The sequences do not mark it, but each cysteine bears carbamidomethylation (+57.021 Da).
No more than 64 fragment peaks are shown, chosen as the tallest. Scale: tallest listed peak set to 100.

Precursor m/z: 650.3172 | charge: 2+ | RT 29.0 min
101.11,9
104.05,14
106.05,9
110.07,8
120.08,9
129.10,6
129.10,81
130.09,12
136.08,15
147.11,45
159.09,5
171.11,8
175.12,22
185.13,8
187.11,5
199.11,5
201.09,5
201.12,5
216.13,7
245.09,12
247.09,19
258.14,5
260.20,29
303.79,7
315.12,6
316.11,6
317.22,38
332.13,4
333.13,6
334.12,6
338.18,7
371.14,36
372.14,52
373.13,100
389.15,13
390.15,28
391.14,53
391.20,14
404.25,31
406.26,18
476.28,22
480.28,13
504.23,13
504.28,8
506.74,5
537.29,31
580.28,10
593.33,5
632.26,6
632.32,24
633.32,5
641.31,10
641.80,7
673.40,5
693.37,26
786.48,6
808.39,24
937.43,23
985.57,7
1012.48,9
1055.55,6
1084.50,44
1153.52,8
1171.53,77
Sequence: KSFEDINQYR (prob. 99%)
Calculated mass: 1298.6255 Da | Protein match: small monomeric GTPase (LOC116286412, A0A6P8GX05) | Location: 88-97
What each peak is:
  101.11 a1
  120.08 immonium F
  136.08 immonium Y
  175.12 y1
  199.11 b2-17
  216.13 b2
  338.18 y2
  580.28 y4
  641.31 p-18^2
  641.80 p-17^2
  693.37 y5
  808.39 y6
  937.43 y7
  1084.50 y8
  1153.52 y9-18
  1171.53 y9

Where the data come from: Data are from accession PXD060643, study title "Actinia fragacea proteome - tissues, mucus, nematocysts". Sample: Actinia fragacea. Experimental condition: material: nematocysts; extract: SDT buffer protein extract, trypsin digest. Enzyme: trypsin. The mass spectrometer used for acquisition was Q Exactive HF.